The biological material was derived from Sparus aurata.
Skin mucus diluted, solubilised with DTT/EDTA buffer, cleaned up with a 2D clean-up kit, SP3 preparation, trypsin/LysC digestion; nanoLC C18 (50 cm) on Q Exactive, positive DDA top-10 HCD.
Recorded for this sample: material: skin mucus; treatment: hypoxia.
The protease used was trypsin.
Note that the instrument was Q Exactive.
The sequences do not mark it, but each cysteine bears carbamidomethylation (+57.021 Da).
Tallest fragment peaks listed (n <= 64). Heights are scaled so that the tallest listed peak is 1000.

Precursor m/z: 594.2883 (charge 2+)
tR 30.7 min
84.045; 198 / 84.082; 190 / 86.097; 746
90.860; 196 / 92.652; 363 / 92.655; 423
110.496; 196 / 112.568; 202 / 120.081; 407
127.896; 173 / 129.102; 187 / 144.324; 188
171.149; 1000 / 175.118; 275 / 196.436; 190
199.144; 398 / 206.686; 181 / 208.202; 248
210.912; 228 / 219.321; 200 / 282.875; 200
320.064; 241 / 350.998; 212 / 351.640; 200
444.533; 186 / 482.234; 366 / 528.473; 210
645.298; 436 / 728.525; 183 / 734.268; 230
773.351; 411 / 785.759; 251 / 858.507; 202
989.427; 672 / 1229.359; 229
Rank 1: VVTDQYGYSR
Reliability: high
Formula: C52H78N14O18 | Share of listed intensity explained: 36% | Backbone bonds with an ion: 5 of 9 | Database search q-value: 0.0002 | Protein match: tRNA selenocysteine-associated protein 1 (trnau1apb, A0A671VWB6) | Protein's organism: Sparus aurata | Stretches of unproven order: T3-D4, G7-S9
Explained peaks: 84.045 imm(Q-NH3), 171.149 a2, 175.118 y1, 199.144 b2, 482.234 y4, 645.298 y5, 773.351 y6, 989.427 y8